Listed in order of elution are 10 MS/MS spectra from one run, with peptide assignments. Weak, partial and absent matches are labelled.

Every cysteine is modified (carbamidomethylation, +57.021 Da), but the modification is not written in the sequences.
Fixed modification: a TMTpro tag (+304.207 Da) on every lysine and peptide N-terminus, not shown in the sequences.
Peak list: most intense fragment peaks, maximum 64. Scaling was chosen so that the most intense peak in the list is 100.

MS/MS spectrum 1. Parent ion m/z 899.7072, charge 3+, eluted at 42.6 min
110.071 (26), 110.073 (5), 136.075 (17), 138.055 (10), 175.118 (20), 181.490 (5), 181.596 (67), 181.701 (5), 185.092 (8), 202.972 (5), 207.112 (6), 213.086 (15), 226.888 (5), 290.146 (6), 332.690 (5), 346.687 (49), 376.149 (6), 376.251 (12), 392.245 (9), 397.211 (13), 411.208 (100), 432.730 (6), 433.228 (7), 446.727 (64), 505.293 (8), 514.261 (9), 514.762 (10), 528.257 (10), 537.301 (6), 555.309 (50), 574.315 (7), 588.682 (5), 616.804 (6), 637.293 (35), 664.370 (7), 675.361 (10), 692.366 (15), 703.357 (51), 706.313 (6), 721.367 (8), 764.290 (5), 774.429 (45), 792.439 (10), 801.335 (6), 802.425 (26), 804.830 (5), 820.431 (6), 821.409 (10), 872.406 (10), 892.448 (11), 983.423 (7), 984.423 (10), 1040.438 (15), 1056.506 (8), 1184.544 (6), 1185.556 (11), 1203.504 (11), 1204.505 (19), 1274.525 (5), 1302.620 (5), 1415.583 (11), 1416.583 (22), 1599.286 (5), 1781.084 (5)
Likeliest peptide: SYHEAYEPDYGGGYS(ph)PSYDR
P(correct): 0.99
Theoretical neutral mass: 2696.1029 Da | Precursor mass error: -1.2 ppm | Organism: Mus musculus | Neutral mass: 2696.100 Da
Assigned peaks: 110.07 = imm. H, 136.08 = imm. Y, 175.12 = y1+, 185.09 = internal PS, 213.09 = internal PD, 290.15 = y2+, 346.69 = b3++, 376.15 = internal PDY, 392.25 = b1+, 411.21 = b4++, 446.73 = b5++, 528.26 = b6++, 537.30 = b2-H2O+, 555.31 = b2+, 637.29 = y5+, 664.37 = a3+, 692.37 = b3+, 706.31 = y6-H3PO4+, 821.41 = b4+, 892.45 = b5+, 983.42 = y9-H3PO4+, 1040.44 = y10-H3PO4+, 1184.54 = b7+, 1203.50 = y11-H3PO4+, 1415.58 = y13-H3PO4+

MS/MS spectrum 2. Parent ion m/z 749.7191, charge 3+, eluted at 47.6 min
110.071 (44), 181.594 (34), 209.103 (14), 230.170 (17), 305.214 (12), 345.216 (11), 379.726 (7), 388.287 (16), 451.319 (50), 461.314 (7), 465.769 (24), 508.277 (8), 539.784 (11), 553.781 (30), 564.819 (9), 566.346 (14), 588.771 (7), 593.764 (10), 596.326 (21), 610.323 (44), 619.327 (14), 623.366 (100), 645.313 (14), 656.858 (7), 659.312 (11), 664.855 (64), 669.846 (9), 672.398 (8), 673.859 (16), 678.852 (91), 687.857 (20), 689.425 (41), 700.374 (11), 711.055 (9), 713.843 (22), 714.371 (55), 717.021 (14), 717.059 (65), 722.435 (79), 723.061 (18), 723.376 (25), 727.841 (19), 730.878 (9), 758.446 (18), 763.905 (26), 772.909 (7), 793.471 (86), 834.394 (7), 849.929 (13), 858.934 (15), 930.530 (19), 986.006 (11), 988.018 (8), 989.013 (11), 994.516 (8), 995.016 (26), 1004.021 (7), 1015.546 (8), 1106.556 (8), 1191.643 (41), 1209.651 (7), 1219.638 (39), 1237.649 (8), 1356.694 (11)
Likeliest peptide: RLDS(ph)STCLHAVGDK
P(correct): 0.90
Other contenders: RLDSS(ph)TCLHAVGDK, 0.05
The site of the modification is ambiguous.
Theoretical neutral mass: 2246.1376 Da | Precursor mass error: -0.9 ppm | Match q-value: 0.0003 | Organism: Mus musculus | Neutral mass: 2246.135 Da
Assigned peaks, assuming the first: 110.07 = imm. H, 209.10 = internal HA, 305.21 = intact tag, 345.22 = b3++, 379.73 = b4-H3PO4++, 451.32 = y1+, 461.31 = b1+, 465.77 = y6++, 553.78 = b7-H3PO4++, 566.35 = y2+, 593.76 = b7-H2O++, 610.32 = b8-H3PO4++, 623.37 = y3+, 659.31 = b8++, 672.40 = b3-NH3+, 678.85 = b9-H3PO4++, 687.86 = y10-NH3++, 689.43 = b3+, 714.37 = b10-H3PO4++, 717.06 = parent-H3PO4+++, 722.44 = y4+, 727.84 = b9++, 730.88 = y11-H3PO4++, 758.45 = b4-H3PO4+, 763.91 = b11-H3PO4++, 793.47 = y5+, 849.93 = b13-H3PO4++, 930.53 = y6+, 1106.56 = b7-H3PO4+, 1219.64 = b8-H3PO4+, 1356.69 = b9-H3PO4+

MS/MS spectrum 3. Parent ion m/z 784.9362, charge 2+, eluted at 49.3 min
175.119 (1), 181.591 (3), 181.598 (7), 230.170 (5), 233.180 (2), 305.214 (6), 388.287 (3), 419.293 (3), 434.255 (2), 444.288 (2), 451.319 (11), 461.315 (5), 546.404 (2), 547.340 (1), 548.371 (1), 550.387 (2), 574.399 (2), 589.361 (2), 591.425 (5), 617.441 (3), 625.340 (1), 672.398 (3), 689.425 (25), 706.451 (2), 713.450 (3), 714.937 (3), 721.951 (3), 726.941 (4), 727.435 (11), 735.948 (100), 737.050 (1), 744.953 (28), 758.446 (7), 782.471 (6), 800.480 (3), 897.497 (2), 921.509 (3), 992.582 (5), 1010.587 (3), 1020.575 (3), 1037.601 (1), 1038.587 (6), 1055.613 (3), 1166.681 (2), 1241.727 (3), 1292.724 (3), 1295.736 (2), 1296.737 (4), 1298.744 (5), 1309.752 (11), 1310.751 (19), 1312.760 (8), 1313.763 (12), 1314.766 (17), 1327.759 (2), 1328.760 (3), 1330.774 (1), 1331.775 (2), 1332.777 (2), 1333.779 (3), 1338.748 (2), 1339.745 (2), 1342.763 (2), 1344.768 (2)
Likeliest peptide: RIDS(ph)YVK
P(correct): 0.99
Theoretical neutral mass: 1567.8620 Da | Precursor mass error: -2.7 ppm | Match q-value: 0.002 | Organism: Mus musculus | Neutral mass: 1567.858 Da
Assigned peaks: 305.21 = intact tag, 451.32 = y1+, 461.32 = b1+, 546.40 = a2+, 550.39 = y2+, 574.40 = b2+, 672.40 = b3-NH3+, 689.43 = b3+, 713.45 = y3+, 735.95 = parent-H3PO4++, 758.45 = b4-H3PO4+, 782.47 = y4-H3PO4+, 897.50 = y5-H3PO4+, 921.51 = b5-H3PO4+, 1010.59 = y6-H3PO4+, 1020.58 = b6-H3PO4+

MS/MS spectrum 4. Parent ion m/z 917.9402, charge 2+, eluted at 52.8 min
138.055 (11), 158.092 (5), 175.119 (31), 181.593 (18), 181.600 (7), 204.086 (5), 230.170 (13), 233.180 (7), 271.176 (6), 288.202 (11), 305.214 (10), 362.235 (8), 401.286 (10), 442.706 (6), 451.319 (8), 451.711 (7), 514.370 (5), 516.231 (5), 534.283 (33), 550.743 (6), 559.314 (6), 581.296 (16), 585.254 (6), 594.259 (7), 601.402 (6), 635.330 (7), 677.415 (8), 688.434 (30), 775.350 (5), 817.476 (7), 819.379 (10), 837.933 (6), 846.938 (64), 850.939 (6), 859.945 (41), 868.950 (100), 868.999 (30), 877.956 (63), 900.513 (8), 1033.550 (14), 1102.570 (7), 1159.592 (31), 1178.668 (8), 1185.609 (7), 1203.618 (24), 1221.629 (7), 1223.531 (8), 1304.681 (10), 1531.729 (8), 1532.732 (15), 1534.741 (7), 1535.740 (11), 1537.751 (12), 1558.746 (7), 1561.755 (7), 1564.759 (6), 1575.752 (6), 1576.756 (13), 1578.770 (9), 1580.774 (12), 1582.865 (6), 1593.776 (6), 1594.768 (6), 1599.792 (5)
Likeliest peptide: GGDTS(ph)DTESSIIIR
P(correct): 0.95
Other contenders: GGDTSDT(ph)ESSIIIR, 0.05
The site of the modification is ambiguous.
Theoretical neutral mass: 1833.8682 Da | Precursor mass error: -1.3 ppm | Organism: Mus musculus | Neutral mass: 1833.866 Da
Assigned peaks, assuming the first: 158.09 = y1-NH3+, 175.12 = y1+, 271.18 = y2-NH3+, 288.20 = y2+, 305.21 = intact tag, 362.24 = b1+, 401.29 = y3+, 514.37 = y4+, 534.28 = b3+, 601.40 = y5+, 635.33 = b4+, 688.43 = y6+, 817.48 = y7+, 819.38 = b6-H3PO4+, 868.95 = parent-H3PO4++, 900.51 = y8-H2O+, 1033.55 = y9+, 1102.57 = y10-H3PO4+, 1203.62 = y11-H3PO4+, 1223.53 = b10-H3PO4+

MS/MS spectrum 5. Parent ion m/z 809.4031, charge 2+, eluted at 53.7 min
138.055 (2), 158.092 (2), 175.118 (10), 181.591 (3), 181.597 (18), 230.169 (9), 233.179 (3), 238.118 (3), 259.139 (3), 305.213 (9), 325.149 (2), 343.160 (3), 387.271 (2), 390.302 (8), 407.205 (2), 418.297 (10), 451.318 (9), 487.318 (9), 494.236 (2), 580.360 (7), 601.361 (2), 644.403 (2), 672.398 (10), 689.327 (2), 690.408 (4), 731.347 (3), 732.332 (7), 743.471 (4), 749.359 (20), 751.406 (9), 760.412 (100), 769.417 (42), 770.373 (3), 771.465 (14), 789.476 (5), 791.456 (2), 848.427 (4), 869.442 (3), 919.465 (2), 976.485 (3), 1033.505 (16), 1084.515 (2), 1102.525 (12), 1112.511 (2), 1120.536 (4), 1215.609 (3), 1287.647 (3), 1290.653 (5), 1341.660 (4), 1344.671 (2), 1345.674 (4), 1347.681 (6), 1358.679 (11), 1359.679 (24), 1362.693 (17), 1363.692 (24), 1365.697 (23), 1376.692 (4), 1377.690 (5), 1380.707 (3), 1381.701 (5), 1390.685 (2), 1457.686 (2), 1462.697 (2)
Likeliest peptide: LS(ph)GGAVPSASMTR
P(correct): 0.99
Theoretical neutral mass: 1616.7918 Da | Precursor mass error: -0.1 ppm | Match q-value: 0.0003 | Organism: Mus musculus | Neutral mass: 1616.792 Da
Assigned peaks: 158.09 = y1-NH3+, 175.12 = y1+, 259.14 = y2-NH3+, 305.21 = intact tag, 343.16 = internal PSAS, 390.30 = a1+, 407.21 = y3+, 418.30 = b1+, 487.32 = b2-H3PO4+, 494.24 = y4+, 601.36 = b4-H3PO4+, 672.40 = b5-H3PO4+, 731.35 = y7-H2O+, 732.33 = y7-NH3+, 749.36 = y7+, 760.41 = parent-H3PO4++, 770.37 = b5+, 771.47 = b6-H3PO4+, 848.43 = y8+, 869.44 = b6+, 919.47 = y9+, 976.49 = y10+, 1033.51 = y11+, 1102.53 = y12-H3PO4+

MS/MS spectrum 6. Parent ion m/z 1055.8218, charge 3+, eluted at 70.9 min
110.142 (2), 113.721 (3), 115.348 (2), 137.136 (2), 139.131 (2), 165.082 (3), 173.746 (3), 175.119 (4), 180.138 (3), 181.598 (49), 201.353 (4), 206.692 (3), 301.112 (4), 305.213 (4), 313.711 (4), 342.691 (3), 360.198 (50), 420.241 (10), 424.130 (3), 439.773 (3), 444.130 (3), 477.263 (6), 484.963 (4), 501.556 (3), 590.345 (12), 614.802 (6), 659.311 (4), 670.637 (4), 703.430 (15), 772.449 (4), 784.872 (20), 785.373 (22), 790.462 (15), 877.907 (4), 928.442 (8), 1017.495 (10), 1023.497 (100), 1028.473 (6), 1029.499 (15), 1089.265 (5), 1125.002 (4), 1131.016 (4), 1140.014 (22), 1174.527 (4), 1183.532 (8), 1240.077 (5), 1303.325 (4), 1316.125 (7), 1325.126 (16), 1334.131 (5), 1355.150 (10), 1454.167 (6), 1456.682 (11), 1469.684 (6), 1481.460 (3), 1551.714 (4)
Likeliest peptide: DGLLSPGS(ph)WNGEPGGEGSRPATPSDGAGR
P(correct): 0.85
Other contenders: other, 0.15
Theoretical neutral mass: 3164.4485 Da | Precursor mass error: -1.6 ppm | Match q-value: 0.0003 | Organism: Mus musculus | Neutral mass: 3164.444 Da
Assigned peaks: 175.12 = y1+, 301.11 = internal NGE, 305.21 = intact tag, 360.20 = y4+, 420.24 = b1+, 477.26 = b2+, 590.35 = b3+, 614.80 = y13++, 659.31 = y7+, 703.43 = b4+, 772.45 = b5-H2O+, 784.87 = y17++, 785.37 = y17++ isotope, 790.46 = b5+, 877.91 = y19++, 928.44 = y10+, 1551.71 = y17-NH3+

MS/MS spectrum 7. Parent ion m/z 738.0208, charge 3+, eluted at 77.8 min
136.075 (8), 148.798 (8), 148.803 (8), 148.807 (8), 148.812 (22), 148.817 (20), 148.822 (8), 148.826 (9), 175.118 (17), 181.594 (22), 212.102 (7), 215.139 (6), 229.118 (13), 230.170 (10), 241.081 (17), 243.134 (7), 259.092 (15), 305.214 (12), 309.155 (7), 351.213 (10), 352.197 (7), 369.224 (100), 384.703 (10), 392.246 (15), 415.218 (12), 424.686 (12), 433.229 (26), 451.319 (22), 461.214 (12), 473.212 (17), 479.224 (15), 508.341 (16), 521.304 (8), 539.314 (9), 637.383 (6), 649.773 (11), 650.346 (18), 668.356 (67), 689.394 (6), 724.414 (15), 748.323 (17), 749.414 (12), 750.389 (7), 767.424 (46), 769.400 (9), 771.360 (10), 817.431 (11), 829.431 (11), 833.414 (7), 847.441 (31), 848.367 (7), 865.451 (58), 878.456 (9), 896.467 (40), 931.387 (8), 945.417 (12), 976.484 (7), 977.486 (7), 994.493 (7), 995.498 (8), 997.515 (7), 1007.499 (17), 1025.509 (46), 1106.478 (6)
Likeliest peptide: SFEVEEIEPPNST(ph)PPR
P(correct): 0.65
Other contenders: SFEVEEIEPPNS(ph)TPPR, 0.35
The site of the modification is ambiguous.
Organism: Mus musculus | Neutral mass: 2211.041 Da
Assigned peaks, assuming the first: 175.12 = y1+, 212.10 = internal PN, 215.14 = internal EI-CO, 229.12 = internal EV, 241.08 = internal EE-H2O, 243.13 = internal EI, 259.09 = internal EE, 305.21 = intact tag, 309.16 = internal PPN, 351.21 = y3-H2O+, 352.20 = y3-NH3+, 369.22 = y3+, 392.25 = b1+, 424.69 = y7++, 473.21 = y8++, 521.30 = b2-H2O+, 539.31 = b2+, 650.35 = b3-H2O+, 668.36 = b3+, 749.41 = b4-H2O+, 750.39 = y7-H3PO4+, 767.42 = b4+, 847.44 = y8-H3PO4+, 848.37 = y7+, 878.46 = b5-H2O+, 896.47 = b5+, 945.42 = y8+, 976.48 = y9-H3PO4+, 977.49 = y9-H3PO4+ isotope, 997.52 = a6+, 1007.50 = b6-H2O+, 1025.51 = b6+

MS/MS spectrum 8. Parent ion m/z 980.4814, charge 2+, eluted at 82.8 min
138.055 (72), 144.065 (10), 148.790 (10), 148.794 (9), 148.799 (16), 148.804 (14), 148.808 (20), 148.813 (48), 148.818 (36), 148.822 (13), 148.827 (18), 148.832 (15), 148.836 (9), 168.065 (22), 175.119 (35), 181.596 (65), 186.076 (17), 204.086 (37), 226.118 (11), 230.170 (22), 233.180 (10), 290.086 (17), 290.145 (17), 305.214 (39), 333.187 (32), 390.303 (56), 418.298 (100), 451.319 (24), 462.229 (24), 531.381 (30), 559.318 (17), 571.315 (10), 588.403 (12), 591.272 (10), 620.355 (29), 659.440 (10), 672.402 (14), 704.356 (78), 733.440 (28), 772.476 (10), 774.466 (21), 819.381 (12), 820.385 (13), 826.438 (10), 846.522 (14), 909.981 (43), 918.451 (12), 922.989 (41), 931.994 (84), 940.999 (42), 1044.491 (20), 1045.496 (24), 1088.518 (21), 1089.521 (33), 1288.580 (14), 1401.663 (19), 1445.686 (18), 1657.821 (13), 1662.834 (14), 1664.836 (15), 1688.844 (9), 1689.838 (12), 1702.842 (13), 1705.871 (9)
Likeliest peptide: ILGADT(ph)SVDLEETGR
P(correct): 0.60
Other contenders: ILGADTS(ph)VDLEETGR, 0.40
The site of the modification is ambiguous.
Organism: Mus musculus | Neutral mass: 1958.948 Da
Assigned peaks, assuming the first: 175.12 = y1+, 305.21 = intact tag, 333.19 = y3+, 390.30 = a1+, 418.30 = b1+, 462.23 = y4+, 531.38 = b2+, 588.40 = b3+, 591.27 = y5+, 659.44 = b4+, 704.36 = y6+, 774.47 = b5+, 819.38 = y7+, 918.45 = y8+, 1088.52 = y10-H3PO4+

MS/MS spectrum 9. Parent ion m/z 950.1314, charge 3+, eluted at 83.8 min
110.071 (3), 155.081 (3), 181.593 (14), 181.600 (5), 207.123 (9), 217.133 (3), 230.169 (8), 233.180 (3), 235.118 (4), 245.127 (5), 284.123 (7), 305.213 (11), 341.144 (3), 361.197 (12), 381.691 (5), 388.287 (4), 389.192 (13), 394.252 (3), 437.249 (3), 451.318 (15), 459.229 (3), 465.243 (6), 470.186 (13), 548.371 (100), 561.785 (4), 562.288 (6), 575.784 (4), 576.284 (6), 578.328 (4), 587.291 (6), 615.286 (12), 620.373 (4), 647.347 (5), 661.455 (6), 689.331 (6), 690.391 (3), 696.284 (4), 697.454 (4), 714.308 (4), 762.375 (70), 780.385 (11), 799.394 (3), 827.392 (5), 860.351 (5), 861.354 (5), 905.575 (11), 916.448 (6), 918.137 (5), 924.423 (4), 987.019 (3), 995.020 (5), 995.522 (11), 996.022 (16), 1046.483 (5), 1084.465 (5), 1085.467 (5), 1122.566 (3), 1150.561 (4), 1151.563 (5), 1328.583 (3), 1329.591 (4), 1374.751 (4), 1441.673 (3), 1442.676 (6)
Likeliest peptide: CLS(ph)DPGPHPEPGEGEPFIPK
P(correct): 0.99
Theoretical neutral mass: 2847.3800 Da | Precursor mass error: -2.7 ppm | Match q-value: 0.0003 | Organism: Mus musculus | Neutral mass: 2847.372 Da
Assigned peaks: 110.07 = imm. H, 155.08 = internal PG, 207.12 = internal PH-CO, 217.13 = internal PF-CO, 235.12 = internal PH, 245.13 = internal PF, 284.12 = internal EPG, 305.21 = intact tag, 341.14 = internal PGEG, 389.19 = internal PGPH, 437.25 = a1+, 451.32 = y1+, 465.24 = b1+, 470.19 = internal PGEGE, 548.37 = y2+, 575.78 = b8-H3PO4++, 578.33 = b2+, 615.29 = internal PGPHPE, 647.35 = b3-H3PO4+, 661.46 = y3+, 762.38 = b4-H3PO4+, 860.35 = b4+, 861.35 = b4+ isotope, 905.58 = y5+, 916.45 = b6-H3PO4+, 995.02 = y16++, 995.52 = y16++ isotope, 996.02 = y16++ 2nd isotope, 1085.47 = b17-H2O++, 1150.56 = b8-H3PO4+, 1151.56 = b8-H3PO4+ isotope, 1374.75 = y10+

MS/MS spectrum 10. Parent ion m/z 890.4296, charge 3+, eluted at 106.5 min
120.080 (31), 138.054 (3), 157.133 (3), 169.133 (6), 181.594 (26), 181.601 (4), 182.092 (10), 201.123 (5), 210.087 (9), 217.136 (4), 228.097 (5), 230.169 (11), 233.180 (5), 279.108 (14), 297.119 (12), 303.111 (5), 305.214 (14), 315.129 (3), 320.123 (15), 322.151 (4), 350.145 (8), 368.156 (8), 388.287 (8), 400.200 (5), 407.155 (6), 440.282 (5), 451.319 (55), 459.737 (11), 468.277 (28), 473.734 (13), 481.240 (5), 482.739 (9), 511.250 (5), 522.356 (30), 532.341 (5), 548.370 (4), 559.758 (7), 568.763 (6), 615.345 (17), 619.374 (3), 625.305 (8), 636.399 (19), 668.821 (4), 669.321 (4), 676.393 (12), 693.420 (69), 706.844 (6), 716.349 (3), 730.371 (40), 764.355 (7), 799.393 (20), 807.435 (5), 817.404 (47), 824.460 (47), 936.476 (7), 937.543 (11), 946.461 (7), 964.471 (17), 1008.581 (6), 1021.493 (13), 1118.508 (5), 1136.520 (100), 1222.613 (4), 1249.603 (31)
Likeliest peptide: YFDSFGDLSSAS(ph)AIMGNAK
P(correct): 0.50
Other contenders: YFDSFGDLSS(ph)ASAIMGNAK, 0.45; YFDSFGDLS(ph)SASAIMGNAK, 0.05
The site of the modification is ambiguous.
Neutral mass: 2668.267 Da
Assigned peaks, assuming the first: 120.08 = imm. F, 201.12 = internal LS, 303.11 = internal MGN, 305.21 = intact tag, 320.12 = internal FGD, 407.16 = internal DSFG, 440.28 = a1+, 451.32 = y1+, 468.28 = b1+, 522.36 = y2+, 615.35 = b2+, 619.37 = y3-NH3+, 636.40 = y3+, 676.39 = y4-NH3+, 693.42 = y4+, 730.37 = b3+, 799.39 = b4-H2O+, 807.44 = y5-NH3+, 817.40 = b4+, 824.46 = y5+, 936.48 = a5+, 937.54 = y6+, 946.46 = b5-H2O+, 964.47 = b5+, 1008.58 = y7+, 1021.49 = b6+, 1118.51 = b7-H2O+, 1136.52 = b7+, 1249.60 = b8+

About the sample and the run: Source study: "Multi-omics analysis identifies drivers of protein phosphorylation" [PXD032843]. Sample species: Mus musculus. Conditions of this sample: strain: Collaborative Cross strains (mixed in multiplex); material: heart; treatment: fasted 6 hours; extract: Fe-NTA phosphopeptide enrichment; multiplexed samples: male and female mice of 58 Collaborative Cross strains plus pooled reference. The digest was prepared with trypsin. Method used for fragmentation: HCD.